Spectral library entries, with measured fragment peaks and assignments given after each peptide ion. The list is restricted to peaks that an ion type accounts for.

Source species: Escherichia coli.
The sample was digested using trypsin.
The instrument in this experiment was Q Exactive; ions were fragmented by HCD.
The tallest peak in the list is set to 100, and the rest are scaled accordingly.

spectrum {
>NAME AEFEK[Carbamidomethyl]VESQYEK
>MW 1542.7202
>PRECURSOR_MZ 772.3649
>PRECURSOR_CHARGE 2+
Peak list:
120.081 <33> = imm(F)
129.102 <28> = y1-H2O
130.086 <18> = y1-NH3
136.075 <21> = imm(Y)
147.113 <22> = y1
173.092 <100> = a2
201.086 <25> = b2
258.144 <16> = y2-H2O
439.218 <15> = y3
654.307 <15> = y5
672.327 <13> = y10^2
783.350 <14> = y6
882.419 <18> = y7
1067.530 <10> = y8
}
Assignment confidence: 90%

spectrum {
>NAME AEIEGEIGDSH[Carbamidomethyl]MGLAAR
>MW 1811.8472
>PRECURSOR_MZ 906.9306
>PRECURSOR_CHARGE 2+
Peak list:
173.092 <20> = a2
175.119 <28> = y1
201.087 <71> = b2
215.138 <14> = internal EI-CO
243.134 <19> = internal EI
246.155 <12> = y2
300.155 <12> = internal IEG
314.172 <21> = b3
316.115 <17> = internal EGE
317.193 <15> = y3
429.197 <10> = internal EIEG
430.277 <9> = y4
450.230 <12> = y8^2
487.298 <32> = y5
500.234 <7> = b5
536.255 <11> = y10^2
592.791 <19> = y11^2
618.339 <35> = y6
629.274 <19> = b6
685.825 <23> = y13^2
750.352 <14> = y14^2
806.891 <14> = y15^2
812.418 <14> = y7
899.448 <66> = y8
1014.480 <13> = y9
1071.498 <100> = y10
1184.582 <50> = y11
1313.622 <10> = y12
1370.640 <47> = y13
}
Assignment confidence: 90%

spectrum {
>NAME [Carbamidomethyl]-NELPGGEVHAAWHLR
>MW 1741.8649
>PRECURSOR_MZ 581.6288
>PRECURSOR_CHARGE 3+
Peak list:
144.077 <39> = a1
155.081 <15> = internal PG
158.092 <31> = y1-NH3
172.071 <39> = b1
175.119 <57> = y1
212.102 <22> = internal PGG
244.093 <14> = internal GGE
273.119 <88> = a2
283.103 <28> = b2-H2O
284.086 <29> = b2-NH3
288.203 <15> = y2
301.114 <98> = b2
341.145 <63> = internal PGGE
379.207 <18> = internal VHAA
425.262 <20> = y3
440.212 <21> = internal PGGEV
445.741 <24> = y7^2
577.272 <19> = internal PGGEVH
611.341 <27> = y4
616.817 <30> = y11^2
665.343 <100> = y12^2
682.377 <52> = y5
753.415 <84> = y6
890.473 <84> = y7
989.542 <22> = y8
1232.626 <21> = y11
}
Assignment confidence: 85%